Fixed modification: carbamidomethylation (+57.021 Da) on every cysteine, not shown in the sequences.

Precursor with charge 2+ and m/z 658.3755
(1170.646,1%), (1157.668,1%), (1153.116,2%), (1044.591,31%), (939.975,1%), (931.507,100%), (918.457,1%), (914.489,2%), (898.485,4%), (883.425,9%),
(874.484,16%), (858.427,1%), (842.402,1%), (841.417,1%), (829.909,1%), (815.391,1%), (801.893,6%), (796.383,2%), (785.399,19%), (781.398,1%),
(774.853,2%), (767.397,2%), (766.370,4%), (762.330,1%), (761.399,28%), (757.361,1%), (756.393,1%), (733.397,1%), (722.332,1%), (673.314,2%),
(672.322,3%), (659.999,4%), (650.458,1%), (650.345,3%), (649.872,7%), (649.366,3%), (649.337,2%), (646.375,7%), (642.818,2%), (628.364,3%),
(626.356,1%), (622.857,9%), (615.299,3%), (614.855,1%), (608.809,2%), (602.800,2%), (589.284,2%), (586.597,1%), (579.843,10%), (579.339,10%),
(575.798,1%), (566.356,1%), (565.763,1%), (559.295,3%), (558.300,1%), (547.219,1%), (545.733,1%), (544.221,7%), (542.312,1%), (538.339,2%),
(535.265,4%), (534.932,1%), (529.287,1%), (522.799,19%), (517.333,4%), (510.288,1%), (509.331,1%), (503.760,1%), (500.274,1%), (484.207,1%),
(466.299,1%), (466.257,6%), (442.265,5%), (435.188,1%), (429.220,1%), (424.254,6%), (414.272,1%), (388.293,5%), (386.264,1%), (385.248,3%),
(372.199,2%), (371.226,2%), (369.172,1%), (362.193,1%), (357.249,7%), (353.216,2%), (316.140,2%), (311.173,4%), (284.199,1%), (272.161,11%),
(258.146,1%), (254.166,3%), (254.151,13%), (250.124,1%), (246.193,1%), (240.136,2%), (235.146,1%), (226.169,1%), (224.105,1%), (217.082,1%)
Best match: ASIIGIDEEKIK [secure, 99%]
Molecular formula: C58H102N14O20; Theoretical neutral mass: 1314.7395 Da; Backbone bonds with an ion: 9 of 11; Observed mass: 1314.736 Da
Explained peaks: 240.136 is internal-EK-H2O; 254.151 is b3-H2O; 258.146 is internal-EK; 272.161 is b3; 284.199 is internal-IIG; 353.216 is internal-EKI-H2O; 371.226 is internal-EKI; 372.199 is y6-H2O²⁺; 388.293 is y3; 414.272 is a5; 424.254 is b5-H2O; 442.265 is b5; 466.257 is y8²⁺; 500.274 is internal-EEKI; 517.333 is y4; 522.799 is y9²⁺; 579.339 is y10²⁺; 579.843 is y10²⁺ iso1; 622.857 is y11²⁺; 628.364 is y5-H2O; 646.375 is y5; 649.366 is precursor-H2O²⁺; 761.399 is y6; 874.484 is y7; 914.489 is y8-NH3; 931.507 is y8; 1044.591 is y9; 1157.668 is y10

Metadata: The sample was sourced from Flavobacterium sp. F52. The sample: strain: DSM2064 (UW101); material: whole cells; medium: minimal A medium with xyloglucan. Proteolysis was carried out with trypsin. Tandem mass spectra were obtained on Orbitrap Fusion.